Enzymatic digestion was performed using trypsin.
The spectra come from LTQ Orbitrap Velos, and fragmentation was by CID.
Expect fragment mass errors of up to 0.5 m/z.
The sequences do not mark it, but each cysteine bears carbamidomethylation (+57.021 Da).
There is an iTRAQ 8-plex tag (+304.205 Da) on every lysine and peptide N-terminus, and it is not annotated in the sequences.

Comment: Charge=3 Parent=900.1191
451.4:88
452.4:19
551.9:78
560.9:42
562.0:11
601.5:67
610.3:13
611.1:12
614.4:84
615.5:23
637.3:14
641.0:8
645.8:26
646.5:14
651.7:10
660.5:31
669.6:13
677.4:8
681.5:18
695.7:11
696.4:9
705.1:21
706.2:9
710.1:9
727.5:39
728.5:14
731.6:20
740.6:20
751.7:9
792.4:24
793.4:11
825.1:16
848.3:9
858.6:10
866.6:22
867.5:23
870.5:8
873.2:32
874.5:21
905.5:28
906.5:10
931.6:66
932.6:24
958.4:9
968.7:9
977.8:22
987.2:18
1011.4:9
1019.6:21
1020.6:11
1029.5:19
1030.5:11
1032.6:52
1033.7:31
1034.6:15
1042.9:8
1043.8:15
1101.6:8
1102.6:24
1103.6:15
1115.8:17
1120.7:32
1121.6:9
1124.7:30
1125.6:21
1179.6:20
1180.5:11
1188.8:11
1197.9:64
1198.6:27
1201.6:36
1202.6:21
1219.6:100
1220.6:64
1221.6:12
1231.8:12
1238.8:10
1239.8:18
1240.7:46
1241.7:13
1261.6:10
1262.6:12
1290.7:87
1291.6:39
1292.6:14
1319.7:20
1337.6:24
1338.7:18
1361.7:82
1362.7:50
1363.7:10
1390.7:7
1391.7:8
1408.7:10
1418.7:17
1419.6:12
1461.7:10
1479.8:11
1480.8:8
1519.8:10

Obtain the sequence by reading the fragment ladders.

The neutral mass of the precursor (m/z 900.1191, 3+) is 2697.335 Da.

y series | from C-terminus | start H2O + H+ (19.018):
y1 451.4: +432.4 = K(+304.21)
y2 614.4: +163.0 = Y
y3 727.5: +113.1 = L/I
y4 874.5: +147.0 = a gap consistent with F, or M(+15.99)
y5 931.6: +57.1 = G
y6 1032.6: +101.0 = T
y7 1179.6: +147.0 = a gap consistent with F, or M(+15.99)
y9 1337.6: +158.0 = tentatively A + S, or G + T, order unknown
y10 1408.7: +71.1 = A
y11 1479.8: +71.1 = A
Gap between the last y ion and the whole peptide (MH+): 1218.5 = residues left unassigned

b ladder (N-terminus first), start = proton (1.007):
b? 677.4: +676.4 = a gap consistent with W + W, after taking off the terminal +304.21
b? 792.4: +115.0 = D
b? 905.5: +113.1 = L/I
b? 1019.6: +114.1 = N
b? 1120.7: +101.1 = T
b? 1219.6: +98.9 = V
b? 1290.7: +71.1 = A
b? 1361.7: +71.0 = A
b? 1418.7: +57.0 = G
b? 1519.8: +101.1 = T

These steps get as far as <676.4>DLNTVAAGT<147.0>TG<147.0>LYK, leaving the gaps open. L = Leu or Ile.

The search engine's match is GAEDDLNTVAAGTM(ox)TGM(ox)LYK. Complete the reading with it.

676.4 Da is (itraq8)-GAED, whose residues add up to 676.333.
147.0 Da is M(ox), whose residues add up to 147.035.
147.0 Da is M(ox), whose residues add up to 147.035.
The peptide's calculated mass is 2697.345 Da.

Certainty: very high
Peak labels:
451.4  y1
452.4  y1 M+1
614.4  y2
615.5  y2 M+1
641.0  y8²⁺
645.8  b10²⁺
677.4  b4
681.5  b11²⁺
705.1  y10²⁺
710.1  b12²⁺
727.5  y3
728.5  y3 M+1
740.6  y11²⁺
792.4  b5
793.4  b5 M+1
874.5  y4
905.5  b6
906.5  b6 M+1
931.6  y5
932.6  y5 M+1
1019.6  b7
1020.6  b7 M+1
1032.6  y6
1033.7  y6 M+1
1042.9  b18²⁺
1102.6  b8-H2O
1120.7  b8
1121.6  b8 M+1
1124.7  b19²⁺ or y18-H2O²⁺
1179.6  y7
1180.5  y7 M+1
1201.6  b9-H2O
1202.6  b9-H2O M+1
1219.6  b9
1220.6  b9 M+1
1290.7  b10
1291.6  b10 M+1
1319.7  y9-H2O
1337.6  y9
1338.7  y9 M+1
1361.7  b11
1362.7  b11 M+1
1408.7  y10
1418.7  b12
1419.6  b12 M+1
1479.8  y11
1480.8  y11 M+1
1519.8  b13